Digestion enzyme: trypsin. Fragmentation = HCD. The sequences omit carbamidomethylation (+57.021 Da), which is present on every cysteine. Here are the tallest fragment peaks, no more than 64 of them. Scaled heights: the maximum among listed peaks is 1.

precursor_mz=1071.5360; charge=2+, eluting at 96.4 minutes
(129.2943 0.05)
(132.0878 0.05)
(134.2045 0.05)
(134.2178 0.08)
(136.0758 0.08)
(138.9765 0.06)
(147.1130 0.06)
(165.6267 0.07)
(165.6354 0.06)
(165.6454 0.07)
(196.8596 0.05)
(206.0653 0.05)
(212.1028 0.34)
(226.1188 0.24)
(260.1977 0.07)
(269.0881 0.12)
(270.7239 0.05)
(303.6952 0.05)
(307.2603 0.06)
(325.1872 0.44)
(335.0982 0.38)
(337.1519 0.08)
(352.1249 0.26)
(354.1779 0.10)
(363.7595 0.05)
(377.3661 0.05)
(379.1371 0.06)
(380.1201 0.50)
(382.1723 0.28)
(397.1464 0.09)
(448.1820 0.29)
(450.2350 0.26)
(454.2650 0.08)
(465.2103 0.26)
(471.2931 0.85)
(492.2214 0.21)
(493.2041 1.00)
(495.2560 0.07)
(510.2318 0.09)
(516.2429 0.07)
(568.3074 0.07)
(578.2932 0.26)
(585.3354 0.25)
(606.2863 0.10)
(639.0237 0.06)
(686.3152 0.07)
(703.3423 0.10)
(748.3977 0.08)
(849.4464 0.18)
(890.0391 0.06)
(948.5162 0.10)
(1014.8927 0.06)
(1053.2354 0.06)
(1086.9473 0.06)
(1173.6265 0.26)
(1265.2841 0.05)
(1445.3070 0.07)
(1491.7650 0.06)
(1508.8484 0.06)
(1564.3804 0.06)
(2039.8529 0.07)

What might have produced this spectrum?
[-17.0265]-QNGNLLQMSPQVTYNPNLK, probability 99%

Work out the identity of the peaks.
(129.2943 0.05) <unknown>
(132.0878 0.05) <unknown>
(134.2045 0.05) <unknown>
(134.2178 0.08) <unknown>
(136.0758 0.08) <immonium Y>
(138.9765 0.06) <unknown>
(147.1130 0.06) <y1>
(165.6267 0.07) <unknown>
(165.6354 0.06) <unknown>
(165.6454 0.07) <unknown>
(196.8596 0.05) <unknown>
(206.0653 0.05) <unknown>
(212.1028 0.34) <internal NP>
(226.1188 0.24) <internal PQ>
(260.1977 0.07) <y2>
(269.0881 0.12) <unknown>
(270.7239 0.05) <unknown>
(303.6952 0.05) <unknown>
(307.2603 0.06) <unknown>
(325.1872 0.44) <internal PQV>
(335.0982 0.38) <unknown>
(337.1519 0.08) <unknown>
(352.1249 0.26) <unknown>
(354.1779 0.10) <unknown>
(363.7595 0.05) <unknown>
(377.3661 0.05) <unknown>
(379.1371 0.06) <b4-H2O>
(380.1201 0.50) <b4-NH3>
(382.1723 0.28) <unknown>
(397.1464 0.09) <b4>
(448.1820 0.29) <unknown>
(450.2350 0.26) <unknown>
(454.2650 0.08) <y4-NH3>
(465.2103 0.26) <unknown>
(471.2931 0.85) <y4>
(492.2214 0.21) <b5-H2O>
(493.2041 1.00) <b5-NH3>
(495.2560 0.07) <unknown>
(510.2318 0.09) <b5>
(516.2429 0.07) <unknown>
(568.3074 0.07) <y5-NH3>
(578.2932 0.26) <unknown>
(585.3354 0.25) <y5>
(606.2863 0.10) <b6-NH3>
(639.0237 0.06) <unknown>
(686.3152 0.07) <unknown>
(703.3423 0.10) <internal PQVTYN>
(748.3977 0.08) <y6>
(849.4464 0.18) <y7>
(890.0391 0.06) <unknown>
(948.5162 0.10) <y8>
(1014.8927 0.06) <unknown>
(1053.2354 0.06) <unknown>
(1086.9473 0.06) <unknown>
(1173.6265 0.26) <y10>
(1265.2841 0.05) <unknown>
(1445.3070 0.07) <unknown>
(1491.7650 0.06) <unknown>
(1508.8484 0.06) <unknown>
(1564.3804 0.06) <unknown>
(2039.8529 0.07) <unknown>

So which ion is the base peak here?
The ion b5-NH3 accounts for m/z 493.2041: the first 5 residues (QNGNL), charge 1+ after loss of ammonia.

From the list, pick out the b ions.
b4 and b5.

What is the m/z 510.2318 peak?
At m/z 510.2318 the ion is b5, which denotes the first 5 residues (QNGNL), charge 1+.

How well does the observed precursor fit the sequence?
The error is 0.0 ppm relative to the theoretical m/z of 1071.5360.